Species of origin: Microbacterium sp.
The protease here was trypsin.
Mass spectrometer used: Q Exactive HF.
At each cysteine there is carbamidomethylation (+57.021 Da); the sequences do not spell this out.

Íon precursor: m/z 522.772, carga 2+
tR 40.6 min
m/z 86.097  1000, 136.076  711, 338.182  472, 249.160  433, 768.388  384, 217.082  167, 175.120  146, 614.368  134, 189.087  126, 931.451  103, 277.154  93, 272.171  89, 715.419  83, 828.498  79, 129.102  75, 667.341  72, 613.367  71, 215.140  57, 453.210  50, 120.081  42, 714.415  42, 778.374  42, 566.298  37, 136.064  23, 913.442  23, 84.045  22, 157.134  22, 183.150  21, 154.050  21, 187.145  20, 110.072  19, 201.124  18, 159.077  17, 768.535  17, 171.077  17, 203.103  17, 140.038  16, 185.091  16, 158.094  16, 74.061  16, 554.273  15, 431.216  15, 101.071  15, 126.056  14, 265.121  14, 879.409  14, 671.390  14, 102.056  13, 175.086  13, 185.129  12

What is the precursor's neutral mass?
It comes to 1043.529 Da, via (m/z − 1.00728) × 2.

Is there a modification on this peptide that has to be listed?
The answer is no.

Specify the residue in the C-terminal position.
R, that is, arginine.

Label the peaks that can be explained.
175.120 -> y1 +R, 338.182 -> y2 +Y, 453.210 -> y3 +D, 566.298 -> y4 +L, 667.341 -> y5 +T, 768.388 -> y6 +T, 931.451 -> y7 +Y, 277.154 -> b2 +IY, 158.094 -> y1-NH3, 913.442 -> y7-H2O, 249.160 -> a2, 185.091 -> int TT-H2O, 187.145 -> int TL-CO, 203.103 -> int TT, 215.140 -> int TL, 265.121 -> int YT, 431.216 -> int TTLD, 74.061 -> imm. T, 86.097 -> imm. L/I, 136.076 -> imm. Y

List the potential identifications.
{"IYTTLDYR": "99%"}

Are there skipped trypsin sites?
None were missed.